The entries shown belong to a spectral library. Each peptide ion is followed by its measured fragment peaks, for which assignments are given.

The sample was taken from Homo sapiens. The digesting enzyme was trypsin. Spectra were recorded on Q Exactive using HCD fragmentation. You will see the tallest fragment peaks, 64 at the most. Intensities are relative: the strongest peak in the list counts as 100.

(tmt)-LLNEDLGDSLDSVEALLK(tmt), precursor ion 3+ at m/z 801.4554
376.275;100 "y1"
489.359;68 "y2"
814.449;68 "b5"
230.170;33 "tag ion"
602.443;32 "y3"
673.480;29 "y4"
927.534;29 "b6"
1099.582;24 "b8"
621.800;21
968.524;18
1186.614;18 "b9"
159.091;18
120.081;18
484.237;17
1168.604;16 "b9-H2O"
507.316;15
984.556;12 "b7"
699.428;12 "b4"
1081.607;12
769.428;12
456.338;12 "b2"
557.772;11
656.346;10
622.341;10
570.380;9 "b3"
343.254;9 "b1"
790.449;9
229.118;9 "internal DL"
840.466;9
201.123;9 "internal SL"
316.150;9 "internal DSL"
491.303;9
593.811;8
604.383;8
1483.746;8 "b12-H2O"
566.285;8
298.139;7 "internal DSL-H2O"
203.066;7 "internal DS"
1414.726;7 "b11"
464.269;7
675.414;6
735.426;6
201.087;6 "internal EA"
159.112;6
173.128;6 "internal SL-CO"
967.471;6
110.071;6
102.055;6 "imm. E"
584.805;6
407.728;5
784.515;5 "y5-H2O"
903.538;5
607.804;5
1103.655;5 "y8"
1050.612;5
284.123;5
420.737;5
1064.550;5
988.624;5 "y7"
136.076;5
242.077;5 "internal GDS-H2O"
260.087;5 "internal GDS"
101.071;5
901.595;5 "y6"
Confidence: very strong

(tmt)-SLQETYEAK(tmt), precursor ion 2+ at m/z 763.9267
230.170;100 "tag ion"
1370.721;46
1369.724;46
447.313;43 "y2"
317.202;42 "b1"
376.275;41 "y1"
1080.540;32 "b7"
687.386;30 "b4"
558.345;29 "b3"
1368.722;26
840.468;25 "y5"
430.288;22 "b2"
788.434;22 "b5"
739.418;20 "y4"
755.419;19 "parent-NH3(2+)"
969.508;18 "y6"
576.355;18 "y3"
402.292;15 "a2"
754.921;15 "parent-H2O(2+)"
951.498;14 "b6"
289.208;12 "a1"
1210.653;12 "y8"
1097.567;12 "y7"
1297.684;12
1151.583;11 "b8"
1352.698;11
659.393;10 "a4"
188.160;9
709.409;9
530.350;9 "a3"
136.076;8 "imm. Y"
176.160;8
175.156;7
1052.541;7 "a7"
1351.702;7
732.872;7
940.468;7
173.150;6
226.118;6
933.486;6 "b6-H2O"
1169.599;6
923.510;6
649.353;5
1374.710;5
770.427;5 "b5-H2O"
186.153;5
175.119;5
744.408;5
760.443;5 "a5"
1367.726;5
1072.510;4
741.917;4
938.440;4
733.394;4
229.168;4
812.419;4
534.330;3
273.212;3
732.415;3
110.071;3
562.325;3
1079.562;3 "y7-H2O"
191.042;3
1062.540;3 "b7-H2O"
Confidence: very strong

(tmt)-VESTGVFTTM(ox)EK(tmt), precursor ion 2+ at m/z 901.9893
230.171;100 "tag ion"
869.988;97 "parent-CH4SO(2+)"
1581.846;30
376.277;29 "y1"
802.454;23 "b6"
301.244;21 "a1"
329.240;20 "b1"
458.282;19 "b2"
703.385;18 "b5"
562.343;17
689.411;16
505.318;14 "y2"
949.517;13 "b7"
774.457;13 "a6"
937.522;13 "y6-CH4SO"
646.363;12 "b4"
1645.829;11
790.450;11 "y5-CH4SO"
853.974;11
588.358;10 "y3-CH4SO"
1410.723;10
831.953;9
545.308;9 "b3"
546.347;9
1281.692;9 "y10-CH4SO"
176.160;9
1580.835;8
1411.708;8
869.473;8
188.160;8
827.458;8
921.517;8
542.350;8
860.973;7
430.287;7 "a2"
1093.595;7
301.208;6
1050.558;6 "b8"
618.363;6 "a4"
826.962;6
938.510;6
175.156;5
604.320;5
845.454;5
847.970;5
560.308;5
175.119;5
563.338;5
894.971;5
273.213;5
1086.547;5
1509.768;5
248.181;5
120.081;5 "imm. F"
1282.671;4
632.315;4
645.392;4
1194.662;4 "y9-CH4SO"
1644.810;4
894.469;3
110.072;3
893.484;3 "parent-NH3(2+)"
1584.799;3
823.445;3
Confidence: very strong